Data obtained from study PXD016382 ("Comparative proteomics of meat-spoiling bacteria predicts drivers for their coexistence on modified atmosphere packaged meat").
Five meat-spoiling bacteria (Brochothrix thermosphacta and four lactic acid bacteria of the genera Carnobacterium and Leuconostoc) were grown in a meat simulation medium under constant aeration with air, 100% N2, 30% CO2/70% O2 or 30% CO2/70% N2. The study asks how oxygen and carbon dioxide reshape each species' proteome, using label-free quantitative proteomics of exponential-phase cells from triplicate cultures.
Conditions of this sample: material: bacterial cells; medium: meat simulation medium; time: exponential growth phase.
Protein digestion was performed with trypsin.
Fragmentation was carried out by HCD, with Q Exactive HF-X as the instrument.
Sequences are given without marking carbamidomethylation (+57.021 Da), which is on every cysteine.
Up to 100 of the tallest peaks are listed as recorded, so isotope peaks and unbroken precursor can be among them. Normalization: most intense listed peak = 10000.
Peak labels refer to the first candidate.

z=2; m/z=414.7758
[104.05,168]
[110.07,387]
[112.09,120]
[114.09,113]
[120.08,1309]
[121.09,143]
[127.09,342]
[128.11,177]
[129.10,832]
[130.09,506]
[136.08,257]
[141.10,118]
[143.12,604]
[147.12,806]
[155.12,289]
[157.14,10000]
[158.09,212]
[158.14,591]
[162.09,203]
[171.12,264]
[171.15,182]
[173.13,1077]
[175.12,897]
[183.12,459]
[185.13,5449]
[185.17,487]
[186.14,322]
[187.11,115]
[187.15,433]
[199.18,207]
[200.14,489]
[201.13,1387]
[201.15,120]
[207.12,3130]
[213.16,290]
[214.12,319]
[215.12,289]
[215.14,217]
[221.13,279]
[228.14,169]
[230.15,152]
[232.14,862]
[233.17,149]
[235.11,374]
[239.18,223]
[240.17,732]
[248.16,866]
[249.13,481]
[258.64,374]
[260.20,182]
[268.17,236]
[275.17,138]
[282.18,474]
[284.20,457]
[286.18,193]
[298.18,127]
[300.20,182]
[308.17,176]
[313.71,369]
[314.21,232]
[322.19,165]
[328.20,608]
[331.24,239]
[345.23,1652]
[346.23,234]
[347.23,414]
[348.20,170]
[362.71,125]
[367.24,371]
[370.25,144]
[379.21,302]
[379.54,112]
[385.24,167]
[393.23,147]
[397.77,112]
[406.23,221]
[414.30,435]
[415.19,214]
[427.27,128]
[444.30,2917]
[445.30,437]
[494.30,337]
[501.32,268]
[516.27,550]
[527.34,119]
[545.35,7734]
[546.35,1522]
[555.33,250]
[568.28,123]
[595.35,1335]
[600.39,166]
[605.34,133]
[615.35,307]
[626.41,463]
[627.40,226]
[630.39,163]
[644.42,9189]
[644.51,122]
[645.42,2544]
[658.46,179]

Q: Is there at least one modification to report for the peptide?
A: The answer is no.

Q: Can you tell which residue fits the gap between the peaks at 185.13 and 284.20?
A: The gap comes to 99.07. The residue that fits is valine (V), residue mass 99.07.

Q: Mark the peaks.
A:
112.09  R-NH3 immonium
143.12  int(LG-CO)
157.14  a2
158.09  y1-NH3
158.14  a2 iso1
171.12  int(LG)
173.13  int(VT-CO)
175.12  y1
183.12  int(VT-H2O)
185.13  b2
185.17  int(IV-CO)
186.14  b2 iso1
201.13  int(VT)
213.16  int(IV)
215.12  y2-NH3
232.14  y2
282.18  int(VTV-H2O)
284.20  b3
300.20  int(VTV)
313.71  y6-H2O²⁺
314.21  int(IVT)
328.20  y3-NH3
345.23  y3
346.23  y3 iso1
367.24  b4-H2O
370.25  y7-H2O²⁺
427.27  y4-NH3
444.30  y4
445.30  y4 iso1
527.34  y5-H2O
545.35  y5
546.35  y5 iso1
626.41  y6-H2O
644.42  y6
645.42  y6 iso1

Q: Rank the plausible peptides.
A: AIVTVLGR 0.99

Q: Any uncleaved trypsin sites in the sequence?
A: No.